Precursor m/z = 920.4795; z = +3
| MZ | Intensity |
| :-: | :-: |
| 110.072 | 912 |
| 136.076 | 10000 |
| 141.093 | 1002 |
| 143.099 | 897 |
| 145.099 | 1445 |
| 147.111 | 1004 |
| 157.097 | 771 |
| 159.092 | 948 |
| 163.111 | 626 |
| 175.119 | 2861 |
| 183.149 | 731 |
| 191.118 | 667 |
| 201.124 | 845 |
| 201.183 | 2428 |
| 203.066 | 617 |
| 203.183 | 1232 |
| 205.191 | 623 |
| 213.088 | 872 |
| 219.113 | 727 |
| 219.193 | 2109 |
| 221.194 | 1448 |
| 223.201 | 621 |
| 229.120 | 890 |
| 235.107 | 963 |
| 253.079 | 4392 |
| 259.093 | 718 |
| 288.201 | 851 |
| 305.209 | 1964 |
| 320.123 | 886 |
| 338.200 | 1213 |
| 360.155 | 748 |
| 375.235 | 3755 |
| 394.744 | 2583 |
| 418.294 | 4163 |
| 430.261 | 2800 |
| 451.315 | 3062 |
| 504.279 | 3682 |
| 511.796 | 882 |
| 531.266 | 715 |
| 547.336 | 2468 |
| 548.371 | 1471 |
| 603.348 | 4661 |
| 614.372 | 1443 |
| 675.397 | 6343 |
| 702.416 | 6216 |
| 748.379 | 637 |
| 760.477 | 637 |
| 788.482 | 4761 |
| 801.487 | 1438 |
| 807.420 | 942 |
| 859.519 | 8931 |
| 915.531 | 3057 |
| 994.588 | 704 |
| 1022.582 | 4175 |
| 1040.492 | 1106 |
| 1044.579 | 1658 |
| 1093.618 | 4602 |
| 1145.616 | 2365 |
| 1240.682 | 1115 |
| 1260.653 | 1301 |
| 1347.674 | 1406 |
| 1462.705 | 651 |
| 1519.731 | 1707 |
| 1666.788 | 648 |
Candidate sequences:
1. (itraq8)-IEQIAYAFGDSDTENVVVESLR (high)
Chemical formula: C114[13C]7H191N30[15N]O42
Error: +7.2 ppm
Matched intensity: 67%
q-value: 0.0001
Protein: Dystroglycan 1 (C7M84_010936, A0A3R7M210)
Residues: 752-773
Measured neutral mass: 2758.417 Da
Peptide ends: one end was not made by the enzyme
Stretches of unproven order: none
Fragment annotation: {"136.08": "imm(Y)", "175.12": "y1", "191.12": "int AF-CO", "201.12": "int SL", "203.07": "int DS", "219.11": "int AF", "229.12": "int VE", "235.11": "int AY", "288.20": "y2", "320.12": "int FGD", "375.24": "y3", "418.29": "b1", "504.28": "y4", "547.34": "b2", "603.35": "y5", "675.40": "b3", "702.42": "y6", "788.48": "b4", "801.49": "y7", "859.52": "b5", "915.53": "y8", "994.59": "a6", "1022.58": "b6", "1044.58": "y9", "1093.62": "b7", "1145.62": "y10", "1240.68": "b8", "1260.65": "y11", "1347.67": "y12", "1462.71": "y13", "1519.73": "y14", "1666.79": "y15"}

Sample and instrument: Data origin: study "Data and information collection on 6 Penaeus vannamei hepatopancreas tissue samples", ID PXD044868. The sample was sourced from Penaeus vannamei. Recorded for this sample: material: hepatopancreas; treatment: white spot syndrome virus infection; time: 12 h post infection. Enzymatic digestion was performed using trypsin. The instrument was Q Exactive HF.